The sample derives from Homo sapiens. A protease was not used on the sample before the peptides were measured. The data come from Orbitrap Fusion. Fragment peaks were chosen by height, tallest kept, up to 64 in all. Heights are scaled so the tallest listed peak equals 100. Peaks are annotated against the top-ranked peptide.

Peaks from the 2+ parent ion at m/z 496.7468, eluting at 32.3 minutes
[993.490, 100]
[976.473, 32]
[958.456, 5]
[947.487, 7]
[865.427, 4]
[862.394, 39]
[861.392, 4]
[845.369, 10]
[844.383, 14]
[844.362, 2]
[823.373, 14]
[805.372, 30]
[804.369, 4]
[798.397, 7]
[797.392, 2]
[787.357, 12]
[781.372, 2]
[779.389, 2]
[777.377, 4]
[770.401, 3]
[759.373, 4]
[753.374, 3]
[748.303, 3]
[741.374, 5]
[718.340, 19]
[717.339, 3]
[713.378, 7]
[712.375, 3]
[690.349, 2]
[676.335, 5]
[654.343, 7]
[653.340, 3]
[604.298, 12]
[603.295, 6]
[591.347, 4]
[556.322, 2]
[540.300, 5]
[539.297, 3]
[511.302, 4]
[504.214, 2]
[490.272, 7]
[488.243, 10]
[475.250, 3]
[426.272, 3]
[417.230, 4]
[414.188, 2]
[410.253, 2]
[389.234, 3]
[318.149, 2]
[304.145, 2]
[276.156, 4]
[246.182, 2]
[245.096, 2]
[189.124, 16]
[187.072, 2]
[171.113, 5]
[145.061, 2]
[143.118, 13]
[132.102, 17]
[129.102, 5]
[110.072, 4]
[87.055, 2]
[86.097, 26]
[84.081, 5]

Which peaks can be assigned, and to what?
imm L/I (86.10); imm N (87.06); y1 (132.10); y2-H2O (171.11); y2 (189.12); y3 (276.16); b2 (304.15); a3 (389.23); b4-CH4SO (410.25); b3 (417.23); b5-CH4SO (539.30); b5 (603.30); b6-CH4SO (653.34); b6 (717.34); b8-CH4SO (797.39); b7 (804.37); b8-NH3 (844.36); b8 (861.39)

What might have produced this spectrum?
* RM[Oxidation]IGENSGL [0.99]